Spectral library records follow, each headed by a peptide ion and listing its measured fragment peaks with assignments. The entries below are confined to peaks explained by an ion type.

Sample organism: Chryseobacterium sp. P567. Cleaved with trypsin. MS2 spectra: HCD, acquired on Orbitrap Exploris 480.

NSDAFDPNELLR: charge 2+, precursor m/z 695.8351
120.081|0.11 [imm(F)]
159.076|0.01 [internal DA-CO]
174.087|0.10 [a(2)]
175.119|0.11 [y(1)]
184.072|0.05 [b(2)-H2O]
185.056|0.07 [b(2)-NH3]
187.071|0.02 [internal DA]
202.083|0.21 [b(2)]
203.066|0.03 [internal SD]
212.103|0.02 [internal PN]
263.102|0.02 [internal FD]
274.103|0.03 [internal SDA]
288.203|0.03 [y(2)]
299.099|0.05 [b(3)-H2O]
300.083|0.06 [b(3)-NH3]
317.109|0.12 [b(3)]
341.146|0.05 [internal PNE]
370.136|0.02 [b(4)-H2O]
371.120|0.03 [b(4)-NH3]
371.216|0.02 [y(6)²⁺]
388.146|0.04 [b(4)]
401.287|0.05 [y(3)]
454.229|0.04 [internal PNEL]
530.330|0.02 [y(4)]
644.372|0.03 [y(5)]
724.398|0.05 [y(6)-NH3]
741.425|1.00 [y(6)]
856.451|0.12 [y(7)]
1003.521|0.11 [y(8)]
1074.558|0.08 [y(9)]
1189.583|0.07 [y(10)]
How sure: 0.99